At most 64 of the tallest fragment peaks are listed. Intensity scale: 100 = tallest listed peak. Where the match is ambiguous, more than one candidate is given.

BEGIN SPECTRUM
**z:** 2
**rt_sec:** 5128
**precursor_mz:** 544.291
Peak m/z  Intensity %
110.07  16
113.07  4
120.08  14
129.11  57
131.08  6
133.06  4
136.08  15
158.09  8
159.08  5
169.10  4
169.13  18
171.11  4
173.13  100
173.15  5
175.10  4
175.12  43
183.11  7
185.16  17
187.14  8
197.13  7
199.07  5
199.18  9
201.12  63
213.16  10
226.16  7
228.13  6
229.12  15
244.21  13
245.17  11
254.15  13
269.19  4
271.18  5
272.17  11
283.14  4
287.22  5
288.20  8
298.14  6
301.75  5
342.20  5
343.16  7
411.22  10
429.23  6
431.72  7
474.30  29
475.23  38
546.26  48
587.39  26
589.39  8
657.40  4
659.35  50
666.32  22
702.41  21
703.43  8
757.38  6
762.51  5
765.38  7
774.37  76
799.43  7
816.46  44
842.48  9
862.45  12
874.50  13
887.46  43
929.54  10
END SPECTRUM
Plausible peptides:
  SLIDLAGNER	high
Modified residues: none; Formula: C45H78N14O17; Calculated monoisotopic mass: 1086.5669 Da; Explained intensity: 48%; Bond coverage: 6 of 9; Measured neutral mass: 1086.567 Da; Residues the ladder does not order: S1-L2, G7-E9
Peaks accounted for: 175.12 y1, 475.23 y4, 546.26 y5, 659.35 y6, 774.37 y7, 887.46 y8, 201.12 b2, 429.23 b4, 158.09 y1-NH3, 183.11 b2-H2O, 411.22 b4-H2O, 173.13 a2, 229.12 internal ID, 342.20 internal LID

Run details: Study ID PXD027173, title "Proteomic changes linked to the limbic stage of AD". Organism of origin: Homo sapiens. The sample: material: brain tissue, entorhinal cortex; clinical group: Alzheimer's disease (Braak stage III-IV); extract: NAS-d3 chemical acetylation, unenriched peptides (global proteome and acetylome). enzyme=trypsin. Measured on Q Exactive HF (HCD).